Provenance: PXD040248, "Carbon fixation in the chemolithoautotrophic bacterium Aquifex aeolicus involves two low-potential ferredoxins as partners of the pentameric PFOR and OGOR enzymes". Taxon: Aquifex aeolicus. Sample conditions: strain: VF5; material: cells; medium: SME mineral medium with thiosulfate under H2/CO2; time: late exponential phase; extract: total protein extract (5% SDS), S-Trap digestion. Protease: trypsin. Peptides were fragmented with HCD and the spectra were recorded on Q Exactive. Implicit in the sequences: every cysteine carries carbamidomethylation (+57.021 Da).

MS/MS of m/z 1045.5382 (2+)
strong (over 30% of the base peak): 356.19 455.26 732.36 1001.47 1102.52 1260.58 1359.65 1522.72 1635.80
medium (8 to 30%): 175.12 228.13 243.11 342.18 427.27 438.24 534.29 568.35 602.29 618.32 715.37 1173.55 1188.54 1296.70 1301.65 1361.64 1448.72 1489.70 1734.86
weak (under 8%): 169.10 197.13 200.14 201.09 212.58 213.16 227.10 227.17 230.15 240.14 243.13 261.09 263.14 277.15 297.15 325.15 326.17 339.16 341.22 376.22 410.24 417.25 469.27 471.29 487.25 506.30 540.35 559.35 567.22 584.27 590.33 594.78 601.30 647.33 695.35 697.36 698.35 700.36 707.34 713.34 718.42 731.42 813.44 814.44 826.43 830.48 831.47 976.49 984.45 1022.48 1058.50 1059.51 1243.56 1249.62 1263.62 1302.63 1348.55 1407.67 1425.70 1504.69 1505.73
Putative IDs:
1) INQVIYVSATPGDWELER (90%)
PTMs: none
Calculated monoisotopic mass: 2089.0480 Da
Share of listed intensity explained: 68%
Bonds covered: 12 of 17
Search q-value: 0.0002
Source protein: UvrABC system protein B (uvrB, O67708)
Protein positions: 389-406
Species: Aquifex aeolicus
Measured neutral mass: 2089.062 Da
Residues the ladder does not order: I1-N2, P11-D13, W14-E15, L16-E17
Matched peaks:
y1	175.12
a2	200.14
internal-VI	213.16
b2	228.13
internal-NQ	243.11
internal-EL	243.13
internal-YV	263.14
internal-IY	277.15
b3-NH3	339.16
internal-QVI	341.22
internal-NQV	342.18
b3	356.19
internal-VIY	376.22
y3	417.25
a4	427.27
b4-NH3	438.24
b4	455.26
a5	540.35
b5	568.35
y5	732.36
b7-NH3	813.44
b7-NH3 M+1	814.44
b7	830.48
y8	1001.47
y9	1102.52
y10	1173.55
y11-NH3	1243.56
y11	1260.58
y12	1359.65
y13	1522.72
y14	1635.80
y15	1734.86